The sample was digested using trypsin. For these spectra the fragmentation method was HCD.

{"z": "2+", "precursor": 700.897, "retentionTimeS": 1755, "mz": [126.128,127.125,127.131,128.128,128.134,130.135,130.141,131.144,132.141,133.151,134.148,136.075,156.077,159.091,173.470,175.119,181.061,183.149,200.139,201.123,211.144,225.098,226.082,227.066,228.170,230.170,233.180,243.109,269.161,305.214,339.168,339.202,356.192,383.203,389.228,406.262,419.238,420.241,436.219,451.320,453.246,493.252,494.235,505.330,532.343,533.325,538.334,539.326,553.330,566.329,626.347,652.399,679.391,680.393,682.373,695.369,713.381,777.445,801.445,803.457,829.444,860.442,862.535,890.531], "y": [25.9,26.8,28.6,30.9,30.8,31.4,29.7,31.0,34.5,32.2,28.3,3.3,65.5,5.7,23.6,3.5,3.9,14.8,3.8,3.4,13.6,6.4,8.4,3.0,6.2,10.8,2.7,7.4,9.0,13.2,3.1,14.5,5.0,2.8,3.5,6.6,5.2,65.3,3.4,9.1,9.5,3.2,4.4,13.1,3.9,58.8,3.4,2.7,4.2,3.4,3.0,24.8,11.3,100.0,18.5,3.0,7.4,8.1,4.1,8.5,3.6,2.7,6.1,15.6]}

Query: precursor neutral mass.
Result 1399.779 Da; calc: (m/z − 1.00728) × 2.

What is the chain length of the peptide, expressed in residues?
The peptide has 9 residues.

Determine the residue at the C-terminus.
Histidine [H].

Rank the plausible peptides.
1. (+304.21)-DIFPLQNIH (confidence 99%)

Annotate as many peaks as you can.
y1 at 156.077, y2 at 269.161, cleaved tag at 305.214, PLQ internal at 339.202, LQN internal at 356.192, y3 at 383.203, b1 at 420.241, PLQN internal at 453.246, y4-H2O at 493.252, y4-NH3 at 494.235, a2 at 505.330, b2 at 533.325, PLQNI internal at 566.329, a3 at 652.399, b3 at 680.393, b4 at 777.445, a5 at 862.535, b5 at 890.531